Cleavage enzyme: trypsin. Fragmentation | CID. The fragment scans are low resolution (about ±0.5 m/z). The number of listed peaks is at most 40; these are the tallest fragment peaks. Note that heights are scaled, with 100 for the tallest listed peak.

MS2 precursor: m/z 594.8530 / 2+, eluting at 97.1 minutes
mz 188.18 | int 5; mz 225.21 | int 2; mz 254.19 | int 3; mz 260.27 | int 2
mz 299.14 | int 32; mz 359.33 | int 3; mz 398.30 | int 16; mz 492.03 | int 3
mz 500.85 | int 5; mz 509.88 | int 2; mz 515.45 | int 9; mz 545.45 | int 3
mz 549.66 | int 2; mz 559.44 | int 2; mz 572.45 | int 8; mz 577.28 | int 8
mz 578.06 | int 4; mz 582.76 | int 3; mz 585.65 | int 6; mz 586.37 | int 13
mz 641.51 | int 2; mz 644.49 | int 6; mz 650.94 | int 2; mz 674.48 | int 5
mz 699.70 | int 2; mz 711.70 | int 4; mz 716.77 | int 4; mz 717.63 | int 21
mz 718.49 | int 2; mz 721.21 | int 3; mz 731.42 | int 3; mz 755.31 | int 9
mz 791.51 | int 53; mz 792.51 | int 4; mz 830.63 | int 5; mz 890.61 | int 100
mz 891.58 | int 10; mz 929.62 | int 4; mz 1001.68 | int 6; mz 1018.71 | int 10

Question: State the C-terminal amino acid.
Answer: K (lysine).

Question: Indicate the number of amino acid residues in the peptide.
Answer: The peptide has 10 residues.

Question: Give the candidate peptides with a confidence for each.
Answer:
1. (+57.02)-IQVFEGVVIK (85%)
2. anything else (15%)

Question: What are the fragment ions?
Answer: y2 at 260.27 | b2 at 299.14 | y3 at 359.33 | b3 at 398.30 | y9-H2O 2+ at 500.85 | y9 2+ at 509.88 | y5 at 515.45 | b4 at 545.45 | y6 at 644.49 | b5 at 674.48 | b6 at 731.42 | y7 at 791.51 | y7 isotope at 792.51 | b7 at 830.63 | y8 at 890.61 | y8 isotope at 891.58 | b8 at 929.62 | y9-NH3 at 1001.68 | y9 at 1018.71

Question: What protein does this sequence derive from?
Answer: Large ribosomal subunit protein bL19 (rplS, A6QGE1), residues 42 to 51.